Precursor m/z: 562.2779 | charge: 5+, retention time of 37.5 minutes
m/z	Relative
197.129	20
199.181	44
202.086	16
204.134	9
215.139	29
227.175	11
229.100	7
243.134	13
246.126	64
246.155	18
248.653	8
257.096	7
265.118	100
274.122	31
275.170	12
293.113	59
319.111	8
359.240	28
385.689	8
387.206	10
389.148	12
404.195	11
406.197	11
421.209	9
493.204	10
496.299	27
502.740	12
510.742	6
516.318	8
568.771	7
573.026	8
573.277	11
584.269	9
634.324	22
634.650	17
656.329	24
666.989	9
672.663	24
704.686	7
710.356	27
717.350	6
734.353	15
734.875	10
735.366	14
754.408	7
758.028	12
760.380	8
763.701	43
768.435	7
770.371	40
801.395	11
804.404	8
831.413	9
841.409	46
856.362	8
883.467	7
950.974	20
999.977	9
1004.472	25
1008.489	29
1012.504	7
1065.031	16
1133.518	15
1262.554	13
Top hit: YELLC(cam)LDGTRKPVEEYANC(cam)HLAR (firm, 99%)
Theoretical neutral mass: 2806.3531 Da
Matched intensity: 76%
Bonds covered: 15 of 22
Neutral mass: 2806.353 Da
Order taken from the database: Y1-E2, G8-V13, A22-R23
Peak labels:
y2: 246.155
y3: 359.240
y4: 496.299
y4++: 248.653
y5: 656.329
y6: 770.371
y6++: 385.689
y7: 841.409
y7++: 421.209
y8: 1004.472
y8++: 502.740
y9: 1133.518
y10: 1262.554
y16++: 950.974
y16+++: 634.324
y17++: 1008.489
y17+++: 672.663
y18++: 1065.031
y18+++: 710.356
y19+++: 763.701
y20+++: 801.395
b2: 293.113
b3: 406.197
y17-NH3++: 999.977
a2: 265.118
internal PV: 197.129
internal LL-CO: 199.181
internal EL-CO: 215.139
internal LL: 227.175
internal EL: 243.134
internal LC(cam)-CO: 246.126
internal LC(cam): 274.122
internal LLC(cam): 387.206
internal C(cam)LD: 389.148

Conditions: Taxon: Homo sapiens. Sample conditions: strain: primary adipose-derived stem cells; medium: StemPro E8 serum- and albumin-free medium; time: 24 h preconditioning; method: nanoUPLC C18 reversed phase, Q Exactive Plus, positive mode, label-free. Peptide fragmentation: HCD.